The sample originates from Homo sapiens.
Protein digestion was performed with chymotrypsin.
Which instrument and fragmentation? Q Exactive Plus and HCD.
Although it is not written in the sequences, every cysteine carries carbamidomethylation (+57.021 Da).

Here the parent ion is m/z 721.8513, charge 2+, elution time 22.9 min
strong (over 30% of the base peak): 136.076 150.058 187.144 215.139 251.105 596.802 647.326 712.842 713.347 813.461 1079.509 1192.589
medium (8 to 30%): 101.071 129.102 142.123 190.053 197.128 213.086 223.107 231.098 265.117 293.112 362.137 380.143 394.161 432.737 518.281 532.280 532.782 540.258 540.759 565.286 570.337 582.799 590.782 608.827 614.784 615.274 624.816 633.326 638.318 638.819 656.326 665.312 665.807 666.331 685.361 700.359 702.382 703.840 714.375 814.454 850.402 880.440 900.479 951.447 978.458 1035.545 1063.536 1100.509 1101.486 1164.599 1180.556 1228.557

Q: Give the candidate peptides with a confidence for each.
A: ITQARDKSYETM
Probability correct: 99%
Next best: nothing close

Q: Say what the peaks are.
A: 150.058 is y1; 251.105 is y2; 380.143 is y3; 1100.509 is y9; 1228.557 is y10; 614.784 is y10^2+; 665.312 is y11^2+; 215.139 is b2; 570.337 is b5; 685.361 is b6; 813.461 is b7; 900.479 is b8; 1063.536 is b9; 532.280 is b9^2+; 1192.589 is b10; 596.802 is b10^2+; 647.326 is b11^2+; 362.137 is y3-H2O; 197.128 is b2-H2O; 638.318 is b11-H2O^2+; 638.819 is b11-NH3^2+; 187.144 is a2; 1164.599 is a10; 712.842 is prec-H2O^2+; 713.347 is prec-NH3^2+; 213.086 is internal ET-H2O; 231.098 is internal ET; 265.117 is internal YE-CO; 293.112 is internal YE; 394.161 is internal YET; 101.071 is Q immonium; 136.076 is Y immonium; 532.782 is b9^2+ M+1

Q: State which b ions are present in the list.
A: b2, b5, b6, b7, b8, b9, b10 and b11.

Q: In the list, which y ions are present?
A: y1, y2, y3, y9, y10 and y11.